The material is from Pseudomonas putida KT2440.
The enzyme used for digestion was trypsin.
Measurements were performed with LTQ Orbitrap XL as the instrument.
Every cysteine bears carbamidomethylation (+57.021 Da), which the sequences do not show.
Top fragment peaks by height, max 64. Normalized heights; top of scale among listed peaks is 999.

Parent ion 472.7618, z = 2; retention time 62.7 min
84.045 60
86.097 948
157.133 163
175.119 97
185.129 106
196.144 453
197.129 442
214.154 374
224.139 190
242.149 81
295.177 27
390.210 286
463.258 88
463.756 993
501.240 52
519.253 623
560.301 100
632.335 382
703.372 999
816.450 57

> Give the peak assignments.
- y1 +R, 175.119
- y3 +NT, 390.210
- y4 +E, 519.253
- y5 +L, 632.335
- y6 +A, 703.372
- y7 +L, 816.450
- b2 +QL, 242.149
- y4-H2O, 501.240
- b2-H2O, 224.139
- b3-H2O, 295.177
- a2, 214.154
- precursor-H2O²⁺, 463.756
- internal LA-CO, 157.133
- internal LA, 185.129
- imm(E-H2O), 84.045
- imm(L/I), 86.097

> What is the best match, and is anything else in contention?
QLALENTR [secure]

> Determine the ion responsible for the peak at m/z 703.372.
The signal at m/z 703.372 is annotated y6: the last 6 residues (ALENTR), charge 1+.

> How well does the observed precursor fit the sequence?
Compared with the calculated m/z (472.7616), the error amounts to +0.4 ppm.